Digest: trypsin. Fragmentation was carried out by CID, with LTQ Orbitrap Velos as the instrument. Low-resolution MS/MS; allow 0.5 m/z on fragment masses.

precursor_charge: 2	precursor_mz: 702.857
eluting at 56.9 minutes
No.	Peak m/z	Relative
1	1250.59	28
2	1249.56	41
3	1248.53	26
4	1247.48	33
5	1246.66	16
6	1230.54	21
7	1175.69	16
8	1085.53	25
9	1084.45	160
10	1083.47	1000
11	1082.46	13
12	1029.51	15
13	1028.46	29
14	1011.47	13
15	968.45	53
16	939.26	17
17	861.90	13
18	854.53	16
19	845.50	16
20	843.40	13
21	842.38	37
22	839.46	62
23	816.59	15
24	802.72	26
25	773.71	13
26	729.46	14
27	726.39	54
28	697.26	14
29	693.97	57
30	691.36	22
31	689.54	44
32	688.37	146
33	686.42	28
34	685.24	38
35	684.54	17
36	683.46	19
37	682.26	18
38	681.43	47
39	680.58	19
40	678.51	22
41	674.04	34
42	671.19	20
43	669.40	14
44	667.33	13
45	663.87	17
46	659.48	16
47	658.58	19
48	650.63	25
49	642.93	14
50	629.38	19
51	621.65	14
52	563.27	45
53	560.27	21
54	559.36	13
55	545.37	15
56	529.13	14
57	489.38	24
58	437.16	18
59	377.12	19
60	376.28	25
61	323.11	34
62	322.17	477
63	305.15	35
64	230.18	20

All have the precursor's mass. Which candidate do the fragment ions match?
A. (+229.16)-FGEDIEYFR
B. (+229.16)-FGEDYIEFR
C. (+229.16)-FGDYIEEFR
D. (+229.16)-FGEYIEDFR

Option: D; peptide: (+229.16)-FGEYIEDFR. b and y ion matches: 8 for A, 8 for B, 5 for C and 11 for D.

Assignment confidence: very high, 99%
Identified fragments:
y2-NH3 305.15
y2 322.17
b3 563.27
precursor-H2O++ 693.97
b4 726.39
b5 839.46
y6 842.38
y6 M+1 843.40
b6 968.45
y8 1028.46
y8 M+1 1029.51
b7 1083.47
b7 M+1 1084.45
b8 1230.54